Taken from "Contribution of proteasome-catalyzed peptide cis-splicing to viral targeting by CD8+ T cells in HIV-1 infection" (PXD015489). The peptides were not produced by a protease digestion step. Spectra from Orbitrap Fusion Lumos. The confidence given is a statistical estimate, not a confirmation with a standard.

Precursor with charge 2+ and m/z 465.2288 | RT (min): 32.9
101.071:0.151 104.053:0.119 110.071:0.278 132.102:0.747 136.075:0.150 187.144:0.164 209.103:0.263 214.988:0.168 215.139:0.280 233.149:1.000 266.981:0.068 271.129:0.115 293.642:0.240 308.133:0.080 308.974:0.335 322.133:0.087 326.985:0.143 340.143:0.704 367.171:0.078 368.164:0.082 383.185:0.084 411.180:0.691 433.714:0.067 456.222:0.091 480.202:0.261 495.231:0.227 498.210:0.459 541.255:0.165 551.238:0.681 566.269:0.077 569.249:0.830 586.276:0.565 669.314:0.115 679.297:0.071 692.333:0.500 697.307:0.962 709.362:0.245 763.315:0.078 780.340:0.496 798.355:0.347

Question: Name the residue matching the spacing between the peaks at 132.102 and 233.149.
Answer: It works out to 101.047, which fits threonine (T) (residue mass 101.048).

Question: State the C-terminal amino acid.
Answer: Leucine or isoleucine (L/I)

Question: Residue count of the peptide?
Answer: The peptide has 9 residues.

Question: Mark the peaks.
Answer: Imm-Q (101.071); Imm-M (104.053); Imm-H (110.071); y1 (132.102); AH internal (209.103); y2-H2O (215.139); y2 (233.149); b3-H2O (322.133); b3 (340.143); AHAS internal (367.171); a4 (383.185); b4 (411.180); precursor-H2O²⁺ (456.222); b5-H2O (480.202); b5 (498.210); a6 (541.255); b6-H2O (551.238); b6 (569.249); a7 (669.314); b7-H2O (679.297); b7 (697.307); y7-H2O (709.362); b8-H2O (780.340); b8 (798.355)

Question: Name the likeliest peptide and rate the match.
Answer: MAHASAQTL
Estimated probability: 0.99

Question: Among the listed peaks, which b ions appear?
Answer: b3, b4, b5, b6, b7 and b8.

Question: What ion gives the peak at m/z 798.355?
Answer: Assignment for m/z 798.355: b8, i.e. the first 8 residues (MAHASAQT), charge 1+.